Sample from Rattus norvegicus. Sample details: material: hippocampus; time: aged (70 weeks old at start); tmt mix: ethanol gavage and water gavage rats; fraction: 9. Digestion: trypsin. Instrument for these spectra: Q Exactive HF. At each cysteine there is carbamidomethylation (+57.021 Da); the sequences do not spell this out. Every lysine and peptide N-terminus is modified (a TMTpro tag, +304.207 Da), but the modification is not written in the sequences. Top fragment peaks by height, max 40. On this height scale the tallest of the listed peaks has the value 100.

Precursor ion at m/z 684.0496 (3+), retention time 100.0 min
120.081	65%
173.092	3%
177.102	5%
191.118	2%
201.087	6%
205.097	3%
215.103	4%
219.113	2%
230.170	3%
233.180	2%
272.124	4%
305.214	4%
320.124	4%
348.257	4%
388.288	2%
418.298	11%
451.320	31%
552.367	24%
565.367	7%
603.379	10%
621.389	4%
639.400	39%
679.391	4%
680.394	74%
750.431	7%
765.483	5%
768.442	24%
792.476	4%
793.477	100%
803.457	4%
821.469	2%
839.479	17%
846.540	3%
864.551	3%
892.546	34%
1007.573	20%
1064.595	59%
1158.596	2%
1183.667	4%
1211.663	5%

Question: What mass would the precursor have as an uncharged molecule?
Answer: 2049.127 Da, which is the difference m/z − 1.00728 multiplied by 3.

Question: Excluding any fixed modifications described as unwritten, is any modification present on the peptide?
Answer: No modifications to list.

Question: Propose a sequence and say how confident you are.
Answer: LFDLVDGFAESTK [99%]

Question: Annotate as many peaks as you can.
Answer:
imm(F)	120.081
int(AE-CO)	173.092
int(GF-CO)	177.102
int(FA-CO)	191.118
int(AE)	201.087
int(GF)	205.097
int(VD)	215.103
int(FA)	219.113
int(VDG)	272.124
cleaved tag	305.214
int(DGF)	320.124
b1	418.298
y1	451.320
y2	552.367
b2	565.367
y3-H2O	621.389
y3	639.400
b3	680.394
y4-H2O	750.431
a4	765.483
y4	768.442
b4	793.477
y5-H2O	821.469
y5	839.479
a5	864.551
b5	892.546
b6	1007.573
b7	1064.595
y8	1158.596
a8	1183.667
b8	1211.663

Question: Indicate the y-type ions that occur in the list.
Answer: y1, y2, y3, y4, y5 and y8.

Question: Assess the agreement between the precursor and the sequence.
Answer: We calculate m/z 684.0499, so the error is -0.5 ppm.

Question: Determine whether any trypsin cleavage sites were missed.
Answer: Missed cleavages: none.